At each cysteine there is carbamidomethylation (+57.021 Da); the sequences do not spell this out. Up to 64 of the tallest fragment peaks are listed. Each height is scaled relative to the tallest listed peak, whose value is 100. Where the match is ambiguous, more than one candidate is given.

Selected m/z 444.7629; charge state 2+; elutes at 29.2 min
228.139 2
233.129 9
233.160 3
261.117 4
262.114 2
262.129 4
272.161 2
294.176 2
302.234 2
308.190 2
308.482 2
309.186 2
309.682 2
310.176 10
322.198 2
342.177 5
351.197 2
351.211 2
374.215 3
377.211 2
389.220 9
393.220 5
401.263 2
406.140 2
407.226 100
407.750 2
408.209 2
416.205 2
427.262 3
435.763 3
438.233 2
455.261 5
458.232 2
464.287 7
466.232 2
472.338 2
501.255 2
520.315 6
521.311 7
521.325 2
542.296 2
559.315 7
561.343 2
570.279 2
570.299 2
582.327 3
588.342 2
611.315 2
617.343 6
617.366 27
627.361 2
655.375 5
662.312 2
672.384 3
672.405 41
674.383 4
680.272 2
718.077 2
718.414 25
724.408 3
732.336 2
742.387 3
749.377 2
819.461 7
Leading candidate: GLTPIPYK
How sure: firm, 99%
Modified residues: none | Formula: C43H69N9O11 | Monoisotopic mass: 887.5117 Da | Bonds covered: 5 of 7 | Source protein: Conserved hypothetical membrane protein (CCNA_02278, A0A0H3CAA0) | Taxon: Caulobacter vibrioides | Stretches of unproven order: G1-L2, Y7-K8
Interpreted peaks:
mz,ion
310.176,y2 +YK
407.226,y3 +P
520.315,y4 +I
617.366,y5 +P
309.186,y5²⁺
718.414,y6 +T
272.161,b3 +GLT
389.220,y3-H2O
464.287,b5-H2O
561.343,b6-H2O
724.408,b7-H2O
435.763,precursor-H2O²⁺

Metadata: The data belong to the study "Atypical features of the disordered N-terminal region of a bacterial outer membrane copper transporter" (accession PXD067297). Sample species: Caulobacter vibrioides NA1000. Conditions of this sample: strain: NA1000; medium: PYE. Digestion protease: trypsin. The measurements were made on timsTOF Pro.